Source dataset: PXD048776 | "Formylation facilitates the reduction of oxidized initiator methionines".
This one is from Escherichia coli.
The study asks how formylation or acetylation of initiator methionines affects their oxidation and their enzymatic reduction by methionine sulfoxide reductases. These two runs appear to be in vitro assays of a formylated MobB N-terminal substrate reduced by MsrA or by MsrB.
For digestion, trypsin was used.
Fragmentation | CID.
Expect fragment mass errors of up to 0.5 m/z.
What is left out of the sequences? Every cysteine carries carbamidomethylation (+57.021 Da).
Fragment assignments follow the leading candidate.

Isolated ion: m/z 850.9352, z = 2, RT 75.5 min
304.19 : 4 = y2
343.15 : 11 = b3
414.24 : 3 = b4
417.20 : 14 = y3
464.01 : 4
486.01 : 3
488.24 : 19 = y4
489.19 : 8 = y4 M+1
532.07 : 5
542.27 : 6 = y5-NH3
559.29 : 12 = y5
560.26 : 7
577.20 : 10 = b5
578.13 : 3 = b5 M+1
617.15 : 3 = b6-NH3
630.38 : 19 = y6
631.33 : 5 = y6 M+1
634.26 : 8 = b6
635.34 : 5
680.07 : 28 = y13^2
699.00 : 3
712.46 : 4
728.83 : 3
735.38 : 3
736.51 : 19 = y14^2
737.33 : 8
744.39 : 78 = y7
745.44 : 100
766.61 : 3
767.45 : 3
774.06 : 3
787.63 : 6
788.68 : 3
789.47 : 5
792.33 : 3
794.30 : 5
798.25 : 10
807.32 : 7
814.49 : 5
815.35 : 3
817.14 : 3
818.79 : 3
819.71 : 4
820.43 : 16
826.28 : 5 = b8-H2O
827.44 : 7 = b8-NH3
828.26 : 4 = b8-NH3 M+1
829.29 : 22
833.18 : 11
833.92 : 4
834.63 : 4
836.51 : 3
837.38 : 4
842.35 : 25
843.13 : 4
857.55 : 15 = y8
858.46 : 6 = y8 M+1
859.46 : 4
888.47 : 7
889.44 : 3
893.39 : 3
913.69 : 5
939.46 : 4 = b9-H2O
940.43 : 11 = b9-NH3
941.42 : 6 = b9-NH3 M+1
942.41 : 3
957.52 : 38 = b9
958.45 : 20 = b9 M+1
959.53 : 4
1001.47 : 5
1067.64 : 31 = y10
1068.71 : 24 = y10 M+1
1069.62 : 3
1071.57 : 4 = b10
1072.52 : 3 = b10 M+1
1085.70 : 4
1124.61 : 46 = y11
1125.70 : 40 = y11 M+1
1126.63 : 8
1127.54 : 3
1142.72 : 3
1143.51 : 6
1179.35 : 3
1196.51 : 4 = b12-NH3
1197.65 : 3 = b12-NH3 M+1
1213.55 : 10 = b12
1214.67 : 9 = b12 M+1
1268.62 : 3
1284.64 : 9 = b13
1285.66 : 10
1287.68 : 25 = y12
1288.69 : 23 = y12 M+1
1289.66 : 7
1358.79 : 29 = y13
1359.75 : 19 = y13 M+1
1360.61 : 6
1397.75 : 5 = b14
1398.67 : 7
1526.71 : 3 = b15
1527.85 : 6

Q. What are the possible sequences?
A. NDIAM[+31.9898]GPLINAAALER
ID confidence: highly likely

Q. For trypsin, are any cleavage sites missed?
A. There are none.